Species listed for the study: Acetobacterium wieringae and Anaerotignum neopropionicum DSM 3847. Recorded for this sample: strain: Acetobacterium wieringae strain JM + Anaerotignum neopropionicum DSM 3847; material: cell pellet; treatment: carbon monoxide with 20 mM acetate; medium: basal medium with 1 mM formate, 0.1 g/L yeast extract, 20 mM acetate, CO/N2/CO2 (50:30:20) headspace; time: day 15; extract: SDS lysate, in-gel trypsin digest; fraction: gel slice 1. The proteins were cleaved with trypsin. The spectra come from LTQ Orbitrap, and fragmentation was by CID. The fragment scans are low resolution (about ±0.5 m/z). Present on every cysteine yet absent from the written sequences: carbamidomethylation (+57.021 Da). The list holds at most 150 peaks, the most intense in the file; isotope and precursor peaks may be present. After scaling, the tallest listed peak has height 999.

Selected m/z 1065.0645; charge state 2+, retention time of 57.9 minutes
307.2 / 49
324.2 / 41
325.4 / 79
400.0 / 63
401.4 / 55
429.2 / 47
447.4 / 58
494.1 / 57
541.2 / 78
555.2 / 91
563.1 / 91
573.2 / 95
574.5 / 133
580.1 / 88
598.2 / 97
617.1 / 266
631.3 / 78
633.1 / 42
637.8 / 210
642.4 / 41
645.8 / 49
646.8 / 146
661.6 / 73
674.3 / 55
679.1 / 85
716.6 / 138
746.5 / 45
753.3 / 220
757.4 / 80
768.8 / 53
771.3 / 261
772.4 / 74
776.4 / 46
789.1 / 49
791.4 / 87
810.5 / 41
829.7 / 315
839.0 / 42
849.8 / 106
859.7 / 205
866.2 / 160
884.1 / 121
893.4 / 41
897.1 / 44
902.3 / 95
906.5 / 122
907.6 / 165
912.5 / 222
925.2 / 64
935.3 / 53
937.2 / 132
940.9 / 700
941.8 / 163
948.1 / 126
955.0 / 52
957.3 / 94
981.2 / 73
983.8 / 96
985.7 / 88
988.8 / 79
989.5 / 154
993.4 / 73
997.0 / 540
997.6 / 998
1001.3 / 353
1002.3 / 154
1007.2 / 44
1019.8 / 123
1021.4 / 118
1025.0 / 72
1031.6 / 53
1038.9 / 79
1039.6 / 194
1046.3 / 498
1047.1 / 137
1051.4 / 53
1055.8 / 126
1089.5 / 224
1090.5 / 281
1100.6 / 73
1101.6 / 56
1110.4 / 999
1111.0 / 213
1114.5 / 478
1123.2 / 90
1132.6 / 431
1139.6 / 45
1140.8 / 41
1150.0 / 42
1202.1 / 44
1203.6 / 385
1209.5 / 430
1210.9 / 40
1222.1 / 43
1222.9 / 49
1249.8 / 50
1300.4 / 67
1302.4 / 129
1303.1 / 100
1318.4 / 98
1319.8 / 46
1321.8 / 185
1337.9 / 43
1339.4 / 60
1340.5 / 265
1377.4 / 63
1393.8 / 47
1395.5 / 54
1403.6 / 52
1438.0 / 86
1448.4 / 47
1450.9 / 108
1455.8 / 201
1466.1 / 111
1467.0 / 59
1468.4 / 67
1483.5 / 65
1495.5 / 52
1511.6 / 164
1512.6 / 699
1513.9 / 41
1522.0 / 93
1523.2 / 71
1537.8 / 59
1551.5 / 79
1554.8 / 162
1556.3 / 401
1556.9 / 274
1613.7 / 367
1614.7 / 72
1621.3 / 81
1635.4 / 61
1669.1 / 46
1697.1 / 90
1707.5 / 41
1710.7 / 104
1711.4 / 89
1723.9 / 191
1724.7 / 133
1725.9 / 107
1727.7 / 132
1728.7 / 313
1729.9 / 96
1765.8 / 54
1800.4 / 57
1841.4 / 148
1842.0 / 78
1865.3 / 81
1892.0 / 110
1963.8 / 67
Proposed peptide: M[+15.9949]TPNITDMVIPAIAAIEGGAK (0.90)
Formula: C92H157N23O30S2
Error: +11.1 ppm
Bond coverage: 10 of 20
From protein: Dihydroorotate dehydrogenase B (NAD(+)), catalytic subunit (preA, A0A136WDB8)
Residues: 176-196
Protein's organism: Anaerotignum neopropionicum
Precursor neutral mass: 2128.114 Da
Ion assignments: 555.2 b5-H2O, 573.2 b5, 574.5 y6, 674.3 b6, 716.6 y8, 771.3 b7-H2O, 829.7 y9, 902.3 b8-H2O, 940.9 y19 2+, 997.6 y11, 1001.3 b9-H2O, 1110.4 y12, 1114.5 b10-H2O, 1132.6 b10, 1209.5 y13, 1455.8 y15, 1537.8 b15-H2O, 1556.9 y16, 1669.1 b16